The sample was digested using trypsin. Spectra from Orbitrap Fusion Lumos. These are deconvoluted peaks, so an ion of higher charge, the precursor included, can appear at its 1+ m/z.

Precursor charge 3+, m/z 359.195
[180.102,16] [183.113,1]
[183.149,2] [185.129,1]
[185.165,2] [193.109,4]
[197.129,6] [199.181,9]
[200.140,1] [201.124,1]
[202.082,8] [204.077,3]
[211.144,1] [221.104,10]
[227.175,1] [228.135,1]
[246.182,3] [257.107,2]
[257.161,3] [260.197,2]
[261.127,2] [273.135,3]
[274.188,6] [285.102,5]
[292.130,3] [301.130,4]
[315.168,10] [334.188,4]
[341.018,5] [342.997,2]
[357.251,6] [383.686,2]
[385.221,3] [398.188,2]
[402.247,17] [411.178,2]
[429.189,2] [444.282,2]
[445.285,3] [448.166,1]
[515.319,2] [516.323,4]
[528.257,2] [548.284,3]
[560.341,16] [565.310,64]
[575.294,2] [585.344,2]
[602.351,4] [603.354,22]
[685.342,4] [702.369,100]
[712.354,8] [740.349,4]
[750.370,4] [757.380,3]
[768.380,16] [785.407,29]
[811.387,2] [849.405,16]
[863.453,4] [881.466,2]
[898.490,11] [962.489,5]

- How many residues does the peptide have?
  Its length is 8 residues.

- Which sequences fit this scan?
  LLM(ox)HYQVR
Certainty: 99%

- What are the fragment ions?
  702.369 is y5 | 565.310 is y4 | 785.407 is y6-CH4SO | 402.247 is y3 | 849.405 is y6 | 898.490 is y7-CH4SO | 199.181 is a2 | 274.188 is y2 | 962.489 is y7 | 285.102 is internal M(ox)H | 301.130 is internal HY | 685.342 is y5-NH3 | 273.135 is internal HY-CO | 548.284 is y4-NH3 | 385.221 is y3-NH3 | 257.161 is y2-NH3 | 292.130 is internal YQ | 398.188 is internal LM(ox)H | 261.127 is internal LM(ox) | 257.107 is internal M(ox)H-CO | 528.257 is internal HYQV | 429.189 is internal HYQ | 227.175 is b2 | 228.135 is internal QV | 448.166 is internal M(ox)HY | 200.140 is internal QV-CO

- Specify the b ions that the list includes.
  b2.

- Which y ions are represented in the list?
  y2, y3, y4, y5, y6 and y7.

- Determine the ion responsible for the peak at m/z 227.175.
  m/z 227.175 represents b2, namely the first 2 residues (LL), charge 1+.